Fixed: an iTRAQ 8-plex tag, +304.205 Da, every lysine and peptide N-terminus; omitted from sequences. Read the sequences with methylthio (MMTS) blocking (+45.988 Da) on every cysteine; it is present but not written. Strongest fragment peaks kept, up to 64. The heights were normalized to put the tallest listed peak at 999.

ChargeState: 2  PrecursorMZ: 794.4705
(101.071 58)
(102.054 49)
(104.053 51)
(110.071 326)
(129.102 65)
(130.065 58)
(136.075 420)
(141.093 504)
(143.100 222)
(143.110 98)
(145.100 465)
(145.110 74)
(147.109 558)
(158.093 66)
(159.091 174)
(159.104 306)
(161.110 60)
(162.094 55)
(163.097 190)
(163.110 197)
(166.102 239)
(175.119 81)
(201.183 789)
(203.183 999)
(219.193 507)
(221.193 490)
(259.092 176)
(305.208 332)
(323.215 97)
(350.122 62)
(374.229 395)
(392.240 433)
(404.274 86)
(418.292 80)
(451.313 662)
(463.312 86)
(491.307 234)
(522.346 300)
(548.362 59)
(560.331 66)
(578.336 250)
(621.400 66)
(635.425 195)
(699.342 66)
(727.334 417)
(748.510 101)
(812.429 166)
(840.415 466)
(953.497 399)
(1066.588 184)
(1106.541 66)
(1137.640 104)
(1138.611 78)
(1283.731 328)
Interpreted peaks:
m/z 451.31: y1
m/z 522.35: y2
m/z 635.43: y3
m/z 748.51: y4
m/z 392.24: b1
m/z 491.31: b2
m/z 578.34: b3
m/z 727.33: b4
m/z 840.42: b5
m/z 953.50: b6
m/z 1066.59: b7
m/z 560.33: b3-H2O
m/z 463.31: a2
m/z 699.34: a4
m/z 305.21: whole tag
What it could be:
1) SVSCILLAK (99%)
Elemental formula: C56[13C]14H126N16[15N]2O18S2 | Calculated monoisotopic mass: 1586.9349 Da | Precursor mass error: -5.3 ppm | Matched intensity: 32% | Cleavages seen: 8 of 8 | Precursor neutral mass: 1586.926 Da | Stretches of unproven order: none

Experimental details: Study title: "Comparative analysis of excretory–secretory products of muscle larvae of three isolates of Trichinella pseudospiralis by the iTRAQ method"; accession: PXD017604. Species sampled: Trichinella pseudospiralis. Experimental condition: material: excretory-secretory products of muscle larvae; time: muscle larva stage; isolates mixed: USA, Australia, Russia (2 channels each). The protease used was trypsin. The peptides were measured on Q Exactive.